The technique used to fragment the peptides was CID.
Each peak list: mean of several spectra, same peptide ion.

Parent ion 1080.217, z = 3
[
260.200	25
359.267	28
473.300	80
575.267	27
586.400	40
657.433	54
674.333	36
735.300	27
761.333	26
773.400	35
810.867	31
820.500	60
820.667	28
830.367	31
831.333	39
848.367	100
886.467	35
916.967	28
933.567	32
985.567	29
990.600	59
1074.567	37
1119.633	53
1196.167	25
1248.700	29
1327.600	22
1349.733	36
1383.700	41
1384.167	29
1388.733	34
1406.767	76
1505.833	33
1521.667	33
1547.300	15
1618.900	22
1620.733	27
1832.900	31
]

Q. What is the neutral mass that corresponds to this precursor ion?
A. Multiplying (m/z − 1.00728) by 3 gives a neutral mass of 3237.629 Da.

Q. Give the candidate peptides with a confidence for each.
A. LDMNC[Carbamidomethyl]TLPFSDQVVLVGTEEGLYALNVLK 0.99

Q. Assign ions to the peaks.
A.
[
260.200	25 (y2)
359.267	28 (y3)
473.300	80 (y4)
575.267	27 (n/a)
586.400	40 (y5)
657.433	54 (y6)
674.333	36 (n/a)
735.300	27 (b6)
761.333	26 (n/a)
773.400	35 (n/a)
810.867	31 (n/a)
820.500	60 (y7)
820.667	28 (n/a)
830.367	31 (b7-H2O)
831.333	39 (b7-NH3)
848.367	100 (b7)
886.467	35 (n/a)
916.967	28 (n/a)
933.567	32 (y8)
985.567	29 (n/a)
990.600	59 (y9)
1074.567	37 (precursor-NH3^3)
1119.633	53 (y10)
1196.167	25 (y22^2)
1248.700	29 (y11)
1327.600	22 (n/a)
1349.733	36 (y12)
1383.700	41 (n/a)
1384.167	29 (n/a)
1388.733	34 (y13-H2O)
1406.767	76 (y13)
1505.833	33 (y14)
1521.667	33 (b13)
1547.300	15 (n/a)
1618.900	22 (y15)
1620.733	27 (b14)
1832.900	31 (b16)
]

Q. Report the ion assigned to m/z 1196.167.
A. What appears at m/z 1196.167 is y22^2, namely the last 22 residues (PFSDQVVLVGTEEGLYALNVLK), charge 2+.

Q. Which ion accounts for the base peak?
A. The peak at m/z 848.367 is the ion b7, which here means the first 7 residues (LDMNCTL), charge 1+.

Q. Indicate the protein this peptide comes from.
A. Citron rho-interacting kinase (Cit, E9PSL7), residues 1618 to 1646.

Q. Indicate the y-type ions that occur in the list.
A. y2, y3, y4, y5, y6, y7, y8, y9, y10, y11, y12, y13, y14, y15 and y22.